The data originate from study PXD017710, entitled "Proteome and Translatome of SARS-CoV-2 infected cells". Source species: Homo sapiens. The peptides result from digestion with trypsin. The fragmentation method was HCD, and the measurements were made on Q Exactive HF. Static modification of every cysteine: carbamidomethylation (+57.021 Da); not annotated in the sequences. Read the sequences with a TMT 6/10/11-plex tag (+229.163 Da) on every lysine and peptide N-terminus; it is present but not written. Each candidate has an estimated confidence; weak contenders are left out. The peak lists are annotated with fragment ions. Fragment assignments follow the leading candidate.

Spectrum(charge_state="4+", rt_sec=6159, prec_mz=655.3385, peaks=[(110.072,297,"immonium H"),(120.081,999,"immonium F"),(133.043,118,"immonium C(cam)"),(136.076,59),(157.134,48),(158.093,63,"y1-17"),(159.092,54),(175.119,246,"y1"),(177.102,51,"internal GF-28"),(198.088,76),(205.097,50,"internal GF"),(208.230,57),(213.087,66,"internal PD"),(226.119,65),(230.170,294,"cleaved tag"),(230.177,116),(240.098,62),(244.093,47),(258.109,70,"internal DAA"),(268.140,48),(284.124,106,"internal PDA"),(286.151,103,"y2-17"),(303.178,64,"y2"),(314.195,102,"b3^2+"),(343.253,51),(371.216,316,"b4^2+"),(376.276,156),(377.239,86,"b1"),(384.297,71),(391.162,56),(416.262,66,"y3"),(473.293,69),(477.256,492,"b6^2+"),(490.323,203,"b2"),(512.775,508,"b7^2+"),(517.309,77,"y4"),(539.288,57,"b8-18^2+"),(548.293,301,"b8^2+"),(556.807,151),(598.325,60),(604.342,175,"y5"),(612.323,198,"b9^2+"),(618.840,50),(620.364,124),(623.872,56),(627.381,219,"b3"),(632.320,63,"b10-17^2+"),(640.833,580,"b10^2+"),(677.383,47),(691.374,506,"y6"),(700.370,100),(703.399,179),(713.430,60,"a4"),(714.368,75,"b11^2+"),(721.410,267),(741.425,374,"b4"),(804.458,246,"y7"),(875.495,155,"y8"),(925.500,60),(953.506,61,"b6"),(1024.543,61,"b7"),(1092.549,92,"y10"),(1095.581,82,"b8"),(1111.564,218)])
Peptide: FLHNPDAAQGFVGCALSSTIQR
Match probability: 99%
Mods: only the fixed ones
Elemental formula: C112[13C]4H181N32[15N]O34S
Calculated monoisotopic mass: 2617.3274 Da
Precursor error: -1.0 ppm
Intensity explained: 77%
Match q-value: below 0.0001
Protein: Methanethiol oxidase (SELENBP1, Q13228)
Measured neutral mass: 2617.325 Da